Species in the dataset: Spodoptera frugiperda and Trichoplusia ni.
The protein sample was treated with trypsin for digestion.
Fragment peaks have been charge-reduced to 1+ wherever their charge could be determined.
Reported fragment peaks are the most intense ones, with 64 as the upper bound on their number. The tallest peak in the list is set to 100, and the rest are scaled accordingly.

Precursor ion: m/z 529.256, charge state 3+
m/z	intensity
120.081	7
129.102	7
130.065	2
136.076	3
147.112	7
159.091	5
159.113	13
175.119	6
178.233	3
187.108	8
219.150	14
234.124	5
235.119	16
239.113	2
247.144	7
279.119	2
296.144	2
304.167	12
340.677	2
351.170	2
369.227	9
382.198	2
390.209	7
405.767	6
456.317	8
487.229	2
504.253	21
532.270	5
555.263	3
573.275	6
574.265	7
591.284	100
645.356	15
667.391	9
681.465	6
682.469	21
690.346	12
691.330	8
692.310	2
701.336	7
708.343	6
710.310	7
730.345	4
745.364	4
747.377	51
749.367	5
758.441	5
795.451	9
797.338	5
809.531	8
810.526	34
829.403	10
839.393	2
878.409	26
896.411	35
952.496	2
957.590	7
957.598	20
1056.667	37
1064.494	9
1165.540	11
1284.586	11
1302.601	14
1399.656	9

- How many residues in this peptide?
  It has 14 residues.

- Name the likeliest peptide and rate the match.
  VSPHTWMGVSNNTR (99%)

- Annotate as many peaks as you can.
  159.091 [imm(W)]; 159.113 [a2+]; 175.119 [y1+]; 187.108 [b2+]; 235.119 [PH internal]; 239.113 [HT internal]; 296.144 [y5++]; 390.209 [y3+]; 487.229 [y4-NH3+]; 504.253 [y4+]; 573.275 [y5-H2O+]; 574.265 [y5-NH3+]; 591.284 [y5+]; 690.346 [y6+]; 691.330 [y12-H2O++]; 708.343 [b6+]; 710.310 [PHTWMG internal]; 730.345 [y7-NH3+]; 747.377 [y7+]; 839.393 [b7+]; 878.409 [y8+]; 896.411 [b8+]; 1064.494 [y9+]; 1165.540 [y10+]; 1284.586 [y11-H2O+]; 1302.601 [y11+]; 1399.656 [y12+]

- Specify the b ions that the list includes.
  b2, b6, b7 and b8.

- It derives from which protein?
  Uncharacterized protein LOC113505376 (LOC113505376, A0A7E5WTE1, Trichoplusia ni), residues 280 to 293.